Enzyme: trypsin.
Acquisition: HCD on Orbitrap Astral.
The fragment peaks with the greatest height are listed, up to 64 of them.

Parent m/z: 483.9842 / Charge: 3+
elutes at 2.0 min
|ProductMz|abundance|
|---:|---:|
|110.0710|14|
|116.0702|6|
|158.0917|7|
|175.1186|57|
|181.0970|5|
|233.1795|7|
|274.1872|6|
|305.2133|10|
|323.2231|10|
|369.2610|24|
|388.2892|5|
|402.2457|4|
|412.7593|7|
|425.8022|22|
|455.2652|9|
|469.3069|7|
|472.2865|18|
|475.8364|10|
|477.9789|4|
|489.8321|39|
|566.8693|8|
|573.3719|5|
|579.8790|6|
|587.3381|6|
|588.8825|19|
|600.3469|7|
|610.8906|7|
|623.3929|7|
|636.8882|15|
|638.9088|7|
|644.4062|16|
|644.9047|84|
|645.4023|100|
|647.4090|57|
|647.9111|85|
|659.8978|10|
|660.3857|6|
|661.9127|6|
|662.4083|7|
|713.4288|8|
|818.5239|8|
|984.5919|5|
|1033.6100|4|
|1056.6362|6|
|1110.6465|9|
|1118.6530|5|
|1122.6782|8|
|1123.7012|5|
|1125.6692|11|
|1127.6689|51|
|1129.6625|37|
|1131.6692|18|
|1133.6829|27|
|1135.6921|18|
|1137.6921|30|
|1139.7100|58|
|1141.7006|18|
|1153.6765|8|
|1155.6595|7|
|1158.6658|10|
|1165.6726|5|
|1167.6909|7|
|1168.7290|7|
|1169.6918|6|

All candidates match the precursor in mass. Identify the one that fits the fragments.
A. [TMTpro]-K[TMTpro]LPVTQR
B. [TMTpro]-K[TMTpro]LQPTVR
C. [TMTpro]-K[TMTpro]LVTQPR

It is B, [TMTpro]-K[TMTpro]LQPTVR.

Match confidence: firm
Annotation:
y_1	175.12
y_2	274.19
y_4	472.29
y_5	600.35
y_6	713.43
b_1 2+	369.26
b_2 2+	425.80
b_3 2+	489.83
b_5 2+	588.88
y_1-NH3	158.09
y_4-NH3	455.27
b_5-H2O 2+	579.88
precursor-H2O 3+	477.98
whole tag	305.21